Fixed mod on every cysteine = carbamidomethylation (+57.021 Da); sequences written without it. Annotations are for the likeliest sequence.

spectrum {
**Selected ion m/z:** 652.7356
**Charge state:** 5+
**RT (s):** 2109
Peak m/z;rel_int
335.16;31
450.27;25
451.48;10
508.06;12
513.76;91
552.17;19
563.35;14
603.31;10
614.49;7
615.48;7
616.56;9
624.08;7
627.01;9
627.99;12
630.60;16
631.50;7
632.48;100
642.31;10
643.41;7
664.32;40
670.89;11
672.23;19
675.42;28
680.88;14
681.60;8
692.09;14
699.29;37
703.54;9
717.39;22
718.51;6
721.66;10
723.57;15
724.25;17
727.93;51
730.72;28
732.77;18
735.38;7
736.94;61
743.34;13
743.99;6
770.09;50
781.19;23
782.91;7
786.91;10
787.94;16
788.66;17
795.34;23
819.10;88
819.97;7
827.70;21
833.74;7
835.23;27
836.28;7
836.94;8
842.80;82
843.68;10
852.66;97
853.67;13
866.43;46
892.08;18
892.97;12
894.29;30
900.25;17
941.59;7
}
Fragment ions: {"335.16": "y2+ +CR", "450.27": "y3+ +D", "563.35": "y4+ +L", "664.32": "y5+ +T", "735.38": "y6+ +A", "630.60": "b12++", "680.88": "b13++ +T", "852.66": "b16++ +VED", "819.10": "b23+++", "842.80": "b24+++ +A", "866.43": "b25+++ +A", "717.39": "y6-H2O+", "941.59": "y17-H2O++", "730.72": "b14++ or y13++", "892.08": "b17-H2O++ or y16-H2O++", "718.51": "y6-H2O+ isotope"}
Best hit: LGKPAVVDHDNITVEDPNRVGLNAATLDCR
Conf.: secure
Close rivals: none
PTMs: only the fixed ones
Elemental formula: C137H227N43O47S
Backbone bonds with an ion: 9 of 29
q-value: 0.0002
Source protein: Uncharacterized protein (Tb09.160.4750, Q38ET1)
Observed mass: 3258.642 Da
Stretches of unproven order: L1-I12, V14-D16, P17-N23, C29-R30

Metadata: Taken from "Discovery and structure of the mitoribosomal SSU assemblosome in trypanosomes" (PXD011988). The sample analysed here came from Trypanosoma brucei brucei TREU927. Sample conditions: strain: TREU927; material: affinity-purified mitoribosomal small subunit assembly intermediate. The digest was prepared with trypsin. Note that the instrument was LTQ Orbitrap Elite. The fragment scans are low resolution (about ±0.5 m/z).